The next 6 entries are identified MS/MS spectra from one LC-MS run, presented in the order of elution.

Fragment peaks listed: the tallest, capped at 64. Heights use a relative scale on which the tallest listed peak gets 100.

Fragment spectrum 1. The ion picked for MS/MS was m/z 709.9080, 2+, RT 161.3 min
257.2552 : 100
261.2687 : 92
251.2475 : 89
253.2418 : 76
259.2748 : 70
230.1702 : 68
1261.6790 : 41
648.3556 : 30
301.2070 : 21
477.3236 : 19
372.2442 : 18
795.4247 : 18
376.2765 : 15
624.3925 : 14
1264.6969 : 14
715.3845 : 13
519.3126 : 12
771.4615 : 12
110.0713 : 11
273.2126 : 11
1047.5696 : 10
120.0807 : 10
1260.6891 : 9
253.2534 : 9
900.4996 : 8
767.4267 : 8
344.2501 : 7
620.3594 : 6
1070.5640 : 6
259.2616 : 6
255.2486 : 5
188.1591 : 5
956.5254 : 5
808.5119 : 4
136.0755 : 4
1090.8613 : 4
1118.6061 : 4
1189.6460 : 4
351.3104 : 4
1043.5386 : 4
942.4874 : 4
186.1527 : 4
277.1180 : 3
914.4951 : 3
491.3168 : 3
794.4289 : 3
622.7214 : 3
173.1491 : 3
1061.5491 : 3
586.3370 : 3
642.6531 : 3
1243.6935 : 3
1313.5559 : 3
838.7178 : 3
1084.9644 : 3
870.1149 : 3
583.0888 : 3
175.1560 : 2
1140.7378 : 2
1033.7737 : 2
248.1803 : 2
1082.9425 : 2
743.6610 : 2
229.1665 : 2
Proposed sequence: (+229.16)-AAFEFFTK(+229.16)
P(correct): 0.99
Could also be: nothing close
Mods: a TMT 6/10/11-plex tag on the N-terminus and a TMT 6/10/11-plex tag on K8; Precursor mass error: +0.2 ppm; From protein: Xylose isomerase (MGAL_10B043356, A0A8B6FK68); Species: Mytilus galloprovincialis
Ion assignments:
257.2552 : 100 [?]
261.2687 : 92 [?]
251.2475 : 89 [?]
253.2418 : 76 [?]
259.2748 : 70 [?]
230.1702 : 68 [cleaved tag]
1261.6790 : 41 [?]
648.3556 : 30 [b4]
301.2070 : 21 [b1]
477.3236 : 19 [y2]
372.2442 : 18 [b2]
795.4247 : 18 [b5]
376.2765 : 15 [y1]
624.3925 : 14 [y3]
1264.6969 : 14 [?]
715.3845 : 13 [?]
519.3126 : 12 [b3]
771.4615 : 12 [y4]
110.0713 : 11 [?]
273.2126 : 11 [a1]
1047.5696 : 10 [y6]
120.0807 : 10 [immonium F]
1260.6891 : 9 [?]
253.2534 : 9 [?]
900.4996 : 8 [y5]
767.4267 : 8 [a5]
344.2501 : 7 [a2]
620.3594 : 6 [a4]
1070.5640 : 6 [?]
259.2616 : 6 [?]
255.2486 : 5 [?]
188.1591 : 5 [?]
956.5254 : 5 [?]
808.5119 : 4 [?]
136.0755 : 4 [?]
1090.8613 : 4 [?]
1118.6061 : 4 [y7]
1189.6460 : 4 [?]
351.3104 : 4 [?]
1043.5386 : 4 [b7]
942.4874 : 4 [b6]
186.1527 : 4 [?]
277.1180 : 3 [?]
914.4951 : 3 [a6]
491.3168 : 3 [a3]
794.4289 : 3 [?]
622.7214 : 3 [?]
173.1491 : 3 [?]
1061.5491 : 3 [?]
586.3370 : 3 [?]
642.6531 : 3 [?]
1243.6935 : 3 [?]
1313.5559 : 3 [?]
838.7178 : 3 [?]
1084.9644 : 3 [?]
870.1149 : 3 [?]
583.0888 : 3 [?]
175.1560 : 2 [?]
1140.7378 : 2 [?]
1033.7737 : 2 [?]
248.1803 : 2 [?]
1082.9425 : 2 [?]
743.6610 : 2 [?]
229.1665 : 2 [?]

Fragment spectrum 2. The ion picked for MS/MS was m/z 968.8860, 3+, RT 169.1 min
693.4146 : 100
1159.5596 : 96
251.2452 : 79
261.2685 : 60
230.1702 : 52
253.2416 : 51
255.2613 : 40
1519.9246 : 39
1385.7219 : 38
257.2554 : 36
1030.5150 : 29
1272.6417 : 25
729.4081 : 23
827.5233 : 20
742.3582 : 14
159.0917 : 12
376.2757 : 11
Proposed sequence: (+229.16)-LGSQNWDEILPSTALK(+229.16)PGYK(+229.16)
P(correct): 0.90
Could also be: nothing close
Mods: a TMT 6/10/11-plex tag on the N-terminus, a TMT 6/10/11-plex tag on K16 and a TMT 6/10/11-plex tag on K20; Precursor mass error: -0.1 ppm; From protein: Allantoate amidinohydrolase (MGAL_10B013407, A0A8B6HRT0); Species: Mytilus galloprovincialis
Ion assignments:
693.4146 : 100 [y4]
1159.5596 : 96 [b8]
251.2452 : 79 [?]
261.2685 : 60 [?]
230.1702 : 52 [cleaved tag]
253.2416 : 51 [?]
255.2613 : 40 [?]
1519.9246 : 39 [y10]
1385.7219 : 38 [b10]
257.2554 : 36 [?]
1030.5150 : 29 [b7]
1272.6417 : 25 [b9]
729.4081 : 23 [b5]
827.5233 : 20 [int PSTALK(+229.16)]
742.3582 : 14 [?]
159.0917 : 12 [immonium W]
376.2757 : 11 [y1]

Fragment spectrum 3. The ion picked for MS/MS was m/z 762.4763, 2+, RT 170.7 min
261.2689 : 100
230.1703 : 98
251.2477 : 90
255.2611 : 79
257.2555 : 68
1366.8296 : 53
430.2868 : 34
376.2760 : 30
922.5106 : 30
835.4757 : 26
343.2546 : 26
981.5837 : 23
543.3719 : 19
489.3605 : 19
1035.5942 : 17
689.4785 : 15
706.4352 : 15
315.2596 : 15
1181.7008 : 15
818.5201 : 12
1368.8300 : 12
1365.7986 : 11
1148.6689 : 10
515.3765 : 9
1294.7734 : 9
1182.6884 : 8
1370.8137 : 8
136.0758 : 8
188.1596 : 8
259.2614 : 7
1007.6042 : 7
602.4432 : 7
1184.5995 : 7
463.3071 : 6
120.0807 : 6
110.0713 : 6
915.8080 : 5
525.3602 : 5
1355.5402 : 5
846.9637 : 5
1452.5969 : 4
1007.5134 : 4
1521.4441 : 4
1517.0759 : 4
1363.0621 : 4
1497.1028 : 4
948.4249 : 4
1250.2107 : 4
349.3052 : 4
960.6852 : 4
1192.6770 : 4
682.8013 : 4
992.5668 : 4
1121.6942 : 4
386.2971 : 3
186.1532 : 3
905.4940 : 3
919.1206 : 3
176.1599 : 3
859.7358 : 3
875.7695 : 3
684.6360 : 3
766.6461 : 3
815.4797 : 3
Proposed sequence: (+229.16)-ISIYESLLK(+229.16)
P(correct): 0.99
Could also be: nothing close
Mods: a TMT 6/10/11-plex tag on the N-terminus and a TMT 6/10/11-plex tag on K9; Precursor mass error: +0.3 ppm; From protein: Signal recognition particle subunit SRP68 (MGAL_10B033792, A0A8B6H4W1); Species: Mytilus galloprovincialis
Ion assignments:
261.2689 : 100 [?]
230.1703 : 98 [cleaved tag]
251.2477 : 90 [?]
255.2611 : 79 [?]
257.2555 : 68 [?]
1366.8296 : 53 [?]
430.2868 : 34 [b2]
376.2760 : 30 [y1]
922.5106 : 30 [b6]
835.4757 : 26 [b5]
343.2546 : 26 [b1]
981.5837 : 23 [y6]
543.3719 : 19 [b3]
489.3605 : 19 [y2]
1035.5942 : 17 [b7]
689.4785 : 15 [y4]
706.4352 : 15 [b4]
315.2596 : 15 [a1]
1181.7008 : 15 [y8]
818.5201 : 12 [y5]
1368.8300 : 12 [?]
1365.7986 : 11 [?]
1148.6689 : 10 [b8]
515.3765 : 9 [a3]
1294.7734 : 9 [?]
1182.6884 : 8 [?]
1370.8137 : 8 [?]
136.0758 : 8 [immonium Y]
188.1596 : 8 [?]
259.2614 : 7 [?]
1007.6042 : 7 [a7]
602.4432 : 7 [y3]
1184.5995 : 7 [?]
463.3071 : 6 [?]
120.0807 : 6 [?]
110.0713 : 6 [?]
915.8080 : 5 [?]
525.3602 : 5 [b3-H2O]
1355.5402 : 5 [?]
846.9637 : 5 [?]
1452.5969 : 4 [?]
1007.5134 : 4 [?]
1521.4441 : 4 [?]
1517.0759 : 4 [?]
1363.0621 : 4 [?]
1497.1028 : 4 [?]
948.4249 : 4 [?]
1250.2107 : 4 [?]
349.3052 : 4 [?]
960.6852 : 4 [?]
1192.6770 : 4 [?]
682.8013 : 4 [?]
992.5668 : 4 [?]
1121.6942 : 4 [?]
386.2971 : 3 [?]
186.1532 : 3 [?]
905.4940 : 3 [?]
919.1206 : 3 [?]
176.1599 : 3 [?]
859.7358 : 3 [?]
875.7695 : 3 [?]
684.6360 : 3 [?]
766.6461 : 3 [?]
815.4797 : 3 [?]

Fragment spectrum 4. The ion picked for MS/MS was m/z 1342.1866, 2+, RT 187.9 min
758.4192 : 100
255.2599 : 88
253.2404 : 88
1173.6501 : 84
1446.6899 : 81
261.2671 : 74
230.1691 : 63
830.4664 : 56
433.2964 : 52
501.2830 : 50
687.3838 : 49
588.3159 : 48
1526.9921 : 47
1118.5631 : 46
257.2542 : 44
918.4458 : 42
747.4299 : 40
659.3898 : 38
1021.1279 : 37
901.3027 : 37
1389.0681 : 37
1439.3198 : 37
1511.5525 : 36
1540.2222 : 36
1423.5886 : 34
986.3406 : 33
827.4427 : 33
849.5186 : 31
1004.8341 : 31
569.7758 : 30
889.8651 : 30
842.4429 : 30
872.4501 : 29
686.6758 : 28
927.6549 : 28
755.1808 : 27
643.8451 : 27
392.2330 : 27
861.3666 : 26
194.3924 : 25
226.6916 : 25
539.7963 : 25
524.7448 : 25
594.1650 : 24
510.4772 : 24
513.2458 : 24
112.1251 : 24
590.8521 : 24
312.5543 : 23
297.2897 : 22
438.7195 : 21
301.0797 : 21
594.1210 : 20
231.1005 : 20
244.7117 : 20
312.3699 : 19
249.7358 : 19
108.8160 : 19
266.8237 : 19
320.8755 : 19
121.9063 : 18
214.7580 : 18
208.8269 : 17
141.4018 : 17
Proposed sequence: (+229.16)-GVDSVAC(+57.02)ISVNDPFVM(+15.99)GAWGK(+229.16)
P(correct): 0.90
Could also be: nothing close
Mods: a TMT 6/10/11-plex tag on the N-terminus, carbamidomethylation on C7, oxidation on M16 and a TMT 6/10/11-plex tag on K21; Precursor mass error: +1.3 ppm; From protein: Peroxiredoxin-5 (MGAL_10B088510, A0A8B6GKK6); Species: Mytilus galloprovincialis
Ion assignments:
758.4192 : 100 [b6]
255.2599 : 88 [?]
253.2404 : 88 [?]
1173.6501 : 84 [y9-CH4SO]
1446.6899 : 81 [b12]
261.2671 : 74 [?]
230.1691 : 63 [cleaved tag]
830.4664 : 56 [y6-CH4SO]
433.2964 : 52 [y2]
501.2830 : 50 [b3]
687.3838 : 49 [b5]
588.3159 : 48 [b4]
1526.9921 : 47 [?]
1118.5631 : 46 [b9]
257.2542 : 44 [?]
918.4458 : 42 [b7]
747.4299 : 40 [y5]
659.3898 : 38 [a5]
1021.1279 : 37 [?]
901.3027 : 37 [?]
1389.0681 : 37 [?]
1439.3198 : 37 [?]
1511.5525 : 36 [?]
1540.2222 : 36 [?]
1423.5886 : 34 [?]
986.3406 : 33 [?]
827.4427 : 33 [?]
849.5186 : 31 [?]
1004.8341 : 31 [?]
569.7758 : 30 [?]
889.8651 : 30 [?]
842.4429 : 30 [?]
872.4501 : 29 [?]
686.6758 : 28 [?]
927.6549 : 28 [?]
755.1808 : 27 [?]
643.8451 : 27 [?]
392.2330 : 27 [?]
861.3666 : 26 [?]
194.3924 : 25 [?]
226.6916 : 25 [?]
539.7963 : 25 [?]
524.7448 : 25 [?]
594.1650 : 24 [?]
510.4772 : 24 [?]
513.2458 : 24 [?]
112.1251 : 24 [?]
590.8521 : 24 [?]
312.5543 : 23 [?]
297.2897 : 22 [?]
438.7195 : 21 [?]
301.0797 : 21 [?]
594.1210 : 20 [?]
231.1005 : 20 [?]
244.7117 : 20 [?]
312.3699 : 19 [?]
249.7358 : 19 [?]
108.8160 : 19 [?]
266.8237 : 19 [?]
320.8755 : 19 [?]
121.9063 : 18 [?]
214.7580 : 18 [?]
208.8269 : 17 [?]
141.4018 : 17 [?]

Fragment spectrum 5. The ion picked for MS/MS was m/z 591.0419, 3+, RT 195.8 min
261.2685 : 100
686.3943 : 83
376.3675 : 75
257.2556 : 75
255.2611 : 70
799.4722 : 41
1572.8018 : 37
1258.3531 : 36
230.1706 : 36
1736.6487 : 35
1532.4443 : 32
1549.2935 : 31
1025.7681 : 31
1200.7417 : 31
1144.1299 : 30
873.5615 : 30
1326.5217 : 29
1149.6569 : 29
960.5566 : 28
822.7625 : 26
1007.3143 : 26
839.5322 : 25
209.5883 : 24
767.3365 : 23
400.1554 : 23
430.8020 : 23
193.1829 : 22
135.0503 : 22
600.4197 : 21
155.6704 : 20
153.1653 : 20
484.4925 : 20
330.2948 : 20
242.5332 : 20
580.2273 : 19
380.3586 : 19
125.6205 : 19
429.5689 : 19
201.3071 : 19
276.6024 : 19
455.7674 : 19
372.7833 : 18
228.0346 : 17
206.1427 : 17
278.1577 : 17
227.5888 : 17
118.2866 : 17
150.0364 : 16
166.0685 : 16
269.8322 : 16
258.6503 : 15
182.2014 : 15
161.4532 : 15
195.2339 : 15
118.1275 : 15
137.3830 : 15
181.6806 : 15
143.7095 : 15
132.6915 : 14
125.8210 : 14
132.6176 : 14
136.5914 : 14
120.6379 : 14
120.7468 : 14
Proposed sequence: (+229.16)-EIVDLVLDK(+229.16)IR
P(correct): 0.90
Could also be: nothing close
Mods: a TMT 6/10/11-plex tag on the N-terminus and a TMT 6/10/11-plex tag on K9; Precursor mass error: +1.0 ppm; From protein: Tubulin alpha chain (MGAL_10B047033, A0A8B6C3H9); Species: Mytilus galloprovincialis
Ion assignments:
261.2685 : 100 [?]
686.3943 : 83 [b4]
376.3675 : 75 [?]
257.2556 : 75 [?]
255.2611 : 70 [?]
799.4722 : 41 [b5]
1572.8018 : 37 [?]
1258.3531 : 36 [?]
230.1706 : 36 [cleaved tag]
1736.6487 : 35 [?]
1532.4443 : 32 [?]
1549.2935 : 31 [?]
1025.7681 : 31 [?]
1200.7417 : 31 [y8]
1144.1299 : 30 [?]
873.5615 : 30 [y5]
1326.5217 : 29 [?]
1149.6569 : 29 [?]
960.5566 : 28 [?]
822.7625 : 26 [?]
1007.3143 : 26 [?]
839.5322 : 25 [?]
209.5883 : 24 [?]
767.3365 : 23 [?]
400.1554 : 23 [?]
430.8020 : 23 [?]
193.1829 : 22 [?]
135.0503 : 22 [?]
600.4197 : 21 [?]
155.6704 : 20 [?]
153.1653 : 20 [?]
484.4925 : 20 [?]
330.2948 : 20 [?]
242.5332 : 20 [?]
580.2273 : 19 [?]
380.3586 : 19 [?]
125.6205 : 19 [?]
429.5689 : 19 [?]
201.3071 : 19 [?]
276.6024 : 19 [?]
455.7674 : 19 [?]
372.7833 : 18 [?]
228.0346 : 17 [?]
206.1427 : 17 [?]
278.1577 : 17 [?]
227.5888 : 17 [?]
118.2866 : 17 [?]
150.0364 : 16 [?]
166.0685 : 16 [?]
269.8322 : 16 [?]
258.6503 : 15 [?]
182.2014 : 15 [?]
161.4532 : 15 [?]
195.2339 : 15 [?]
118.1275 : 15 [?]
137.3830 : 15 [?]
181.6806 : 15 [?]
143.7095 : 15 [?]
132.6915 : 14 [?]
125.8210 : 14 [?]
132.6176 : 14 [?]
136.5914 : 14 [?]
120.6379 : 14 [?]
120.7468 : 14 [?]

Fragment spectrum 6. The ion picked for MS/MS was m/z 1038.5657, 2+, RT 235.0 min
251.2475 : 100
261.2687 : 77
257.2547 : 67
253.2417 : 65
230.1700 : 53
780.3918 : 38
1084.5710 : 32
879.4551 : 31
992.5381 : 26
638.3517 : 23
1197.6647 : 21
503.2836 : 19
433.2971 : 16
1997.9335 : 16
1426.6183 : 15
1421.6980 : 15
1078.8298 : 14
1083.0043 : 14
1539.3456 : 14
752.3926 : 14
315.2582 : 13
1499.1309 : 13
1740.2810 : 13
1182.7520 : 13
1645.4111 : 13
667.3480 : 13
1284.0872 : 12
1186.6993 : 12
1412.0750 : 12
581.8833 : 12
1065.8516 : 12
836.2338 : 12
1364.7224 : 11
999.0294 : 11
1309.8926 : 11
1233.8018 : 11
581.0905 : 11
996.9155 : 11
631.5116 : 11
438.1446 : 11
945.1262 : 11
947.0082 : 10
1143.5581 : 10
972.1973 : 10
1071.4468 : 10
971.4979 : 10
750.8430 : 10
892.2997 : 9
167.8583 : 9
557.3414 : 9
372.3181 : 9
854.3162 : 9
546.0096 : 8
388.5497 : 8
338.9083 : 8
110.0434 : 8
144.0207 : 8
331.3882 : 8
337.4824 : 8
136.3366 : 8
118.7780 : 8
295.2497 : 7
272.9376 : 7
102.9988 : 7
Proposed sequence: (+229.16)-IC(+57.02)YNVLLEDFFGK(+229.16)
P(correct): 0.99
Could also be: nothing close
Mods: a TMT 6/10/11-plex tag on the N-terminus, carbamidomethylation on C2 and a TMT 6/10/11-plex tag on K13; Precursor mass error: +0.1 ppm
Ion assignments:
251.2475 : 100 [?]
261.2687 : 77 [?]
257.2547 : 67 [?]
253.2417 : 65 [?]
230.1700 : 53 [cleaved tag]
780.3918 : 38 [b4]
1084.5710 : 32 [y7]
879.4551 : 31 [b5]
992.5381 : 26 [b6]
638.3517 : 23 [a3]
1197.6647 : 21 [y8]
503.2836 : 19 [b2]
433.2971 : 16 [y2]
1997.9335 : 16 [?]
1426.6183 : 15 [?]
1421.6980 : 15 [?]
1078.8298 : 14 [?]
1083.0043 : 14 [?]
1539.3456 : 14 [?]
752.3926 : 14 [a4]
315.2582 : 13 [a1]
1499.1309 : 13 [?]
1740.2810 : 13 [?]
1182.7520 : 13 [?]
1645.4111 : 13 [?]
667.3480 : 13 [?]
1284.0872 : 12 [?]
1186.6993 : 12 [?]
1412.0750 : 12 [?]
581.8833 : 12 [?]
1065.8516 : 12 [?]
836.2338 : 12 [?]
1364.7224 : 11 [?]
999.0294 : 11 [?]
1309.8926 : 11 [?]
1233.8018 : 11 [?]
581.0905 : 11 [?]
996.9155 : 11 [?]
631.5116 : 11 [?]
438.1446 : 11 [int C(+57.02)YN]
945.1262 : 11 [?]
947.0082 : 10 [?]
1143.5581 : 10 [?]
972.1973 : 10 [?]
1071.4468 : 10 [?]
971.4979 : 10 [y6]
750.8430 : 10 [?]
892.2997 : 9 [?]
167.8583 : 9 [?]
557.3414 : 9 [?]
372.3181 : 9 [?]
854.3162 : 9 [?]
546.0096 : 8 [?]
388.5497 : 8 [?]
338.9083 : 8 [?]
110.0434 : 8 [?]
144.0207 : 8 [?]
331.3882 : 8 [?]
337.4824 : 8 [?]
136.3366 : 8 [?]
118.7780 : 8 [?]
295.2497 : 7 [?]
272.9376 : 7 [?]
102.9988 : 7 [?]

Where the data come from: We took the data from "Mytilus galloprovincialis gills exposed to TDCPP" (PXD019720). Species of origin: Mytilus galloprovincialis. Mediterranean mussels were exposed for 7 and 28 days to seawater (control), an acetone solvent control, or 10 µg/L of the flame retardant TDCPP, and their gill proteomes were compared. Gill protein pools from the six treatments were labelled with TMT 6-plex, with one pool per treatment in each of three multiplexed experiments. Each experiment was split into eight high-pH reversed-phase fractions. The sample: run type: fraction series; material: gills; mixed conditions: control, solvent control (acetone) and TDCPP 10 µg/L at 7 and 28 days; extract: high pH reversed-phase peptide fraction; fraction: fraction 7. For digestion, trypsin was used. Acquisition instrument: LTQ Orbitrap Elite.